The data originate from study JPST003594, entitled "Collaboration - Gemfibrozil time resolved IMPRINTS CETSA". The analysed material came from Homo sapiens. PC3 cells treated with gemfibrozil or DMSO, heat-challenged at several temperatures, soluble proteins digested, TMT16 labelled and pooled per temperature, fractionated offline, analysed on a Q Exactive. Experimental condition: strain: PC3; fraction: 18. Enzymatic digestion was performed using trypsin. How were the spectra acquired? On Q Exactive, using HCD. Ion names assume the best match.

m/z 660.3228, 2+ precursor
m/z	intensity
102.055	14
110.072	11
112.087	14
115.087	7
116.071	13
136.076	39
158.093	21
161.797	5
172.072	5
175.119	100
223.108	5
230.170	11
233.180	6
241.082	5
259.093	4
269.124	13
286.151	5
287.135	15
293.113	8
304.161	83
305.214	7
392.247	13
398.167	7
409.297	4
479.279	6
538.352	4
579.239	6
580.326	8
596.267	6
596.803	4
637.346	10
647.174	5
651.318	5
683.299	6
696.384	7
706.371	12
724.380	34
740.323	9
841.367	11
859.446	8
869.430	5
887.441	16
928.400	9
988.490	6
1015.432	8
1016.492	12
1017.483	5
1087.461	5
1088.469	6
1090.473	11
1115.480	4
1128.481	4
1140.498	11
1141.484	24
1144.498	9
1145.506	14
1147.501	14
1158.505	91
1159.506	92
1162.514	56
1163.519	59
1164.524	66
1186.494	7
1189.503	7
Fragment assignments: 102.055 immonium E, 112.087 immonium R-NH3, 136.076 immonium Y, 158.093 y1-NH3, 175.119 y1, 241.082 int(EE-H2O), 259.093 int(EE), 286.151 y2-H2O, 287.135 y2-NH3, 293.113 int(YE), 304.161 y2, 305.214 intact tag, 392.247 b1, 479.279 b2, 579.239 y4-NH3, 580.326 b3, 596.267 y4, 637.346 b4, 651.318 precursor-H2O 2+, 683.299 y5, 696.384 a5, 706.371 b5-H2O, 724.380 b5, 740.323 y6, 841.367 y7, 859.446 a6, 869.430 b6-H2O, 887.441 b6, 928.400 y8, 988.490 a7, 1016.492 b7
Peptide matches:
#1 [TMTpro]-SSTGSYEER	0.99
Calculated monoisotopic mass: 1318.6326 Da | Explained intensity: 46% | Cleavages seen: 8 of 8 | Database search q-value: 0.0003 | Taxon: Homo sapiens | Observed mass: 1318.631 Da | Order taken from the database: none